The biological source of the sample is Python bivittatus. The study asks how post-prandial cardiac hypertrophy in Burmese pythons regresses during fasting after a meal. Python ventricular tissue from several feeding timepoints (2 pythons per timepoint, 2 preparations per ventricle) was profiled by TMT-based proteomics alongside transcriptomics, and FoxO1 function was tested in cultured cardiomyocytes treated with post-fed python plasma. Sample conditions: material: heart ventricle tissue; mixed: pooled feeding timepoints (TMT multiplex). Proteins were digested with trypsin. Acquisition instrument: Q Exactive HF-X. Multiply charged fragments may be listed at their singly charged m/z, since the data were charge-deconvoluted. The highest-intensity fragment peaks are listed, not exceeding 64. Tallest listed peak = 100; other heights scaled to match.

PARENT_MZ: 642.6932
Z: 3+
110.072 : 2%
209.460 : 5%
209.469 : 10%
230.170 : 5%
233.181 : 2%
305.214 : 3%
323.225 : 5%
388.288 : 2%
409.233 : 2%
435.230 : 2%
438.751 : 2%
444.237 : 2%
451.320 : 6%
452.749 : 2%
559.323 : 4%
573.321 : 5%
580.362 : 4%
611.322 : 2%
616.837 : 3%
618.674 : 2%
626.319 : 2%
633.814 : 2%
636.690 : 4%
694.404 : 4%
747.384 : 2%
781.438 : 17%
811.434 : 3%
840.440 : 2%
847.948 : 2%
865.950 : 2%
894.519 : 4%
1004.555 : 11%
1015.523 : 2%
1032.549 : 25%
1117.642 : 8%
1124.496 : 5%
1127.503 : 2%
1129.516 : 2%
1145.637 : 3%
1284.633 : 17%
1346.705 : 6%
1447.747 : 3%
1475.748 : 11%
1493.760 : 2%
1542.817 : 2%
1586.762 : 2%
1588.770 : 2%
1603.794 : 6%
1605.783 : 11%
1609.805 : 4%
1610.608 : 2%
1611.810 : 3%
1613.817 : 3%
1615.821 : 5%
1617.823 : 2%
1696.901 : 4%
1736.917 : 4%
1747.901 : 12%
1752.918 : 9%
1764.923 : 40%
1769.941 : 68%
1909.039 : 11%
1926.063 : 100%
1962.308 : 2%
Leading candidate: (+304.21)-RNQNSQISNEK(+304.21)
Conf.: secure, 99%
Mass error: +0.1 ppm | Share of listed intensity explained: 45% | Bonds covered: 7 of 10 | Protein: Rho-associated protein kinase 2-like (LOC103067213, A0A9F2WJF1) | Taxon: Python bivittatus | Measured neutral mass: 1925.058 Da
Fragment annotation: 451.320 (y(1)) | 580.362 (y(2)) | 694.404 (y(3)) | 781.438 (y(4)) | 894.519 (y(5)) | 409.233 (b(4) 2+) | 452.749 (b(5) 2+) | 1032.549 (b(6)) | 1145.637 (b(7)) | 573.321 (b(7) 2+) | 616.837 (b(8) 2+) | 1346.705 (b(9)) | 1475.748 (b(10)) | 1447.747 (y(10)-H2O) | 444.237 (b(5)-NH3 2+) | 1015.523 (b(6)-NH3) | 1004.555 (a(6)) | 1117.642 (a(7)) | 636.690 (prec-H2O 3+) | 1926.063 (prec) | 305.214 (cleaved tag)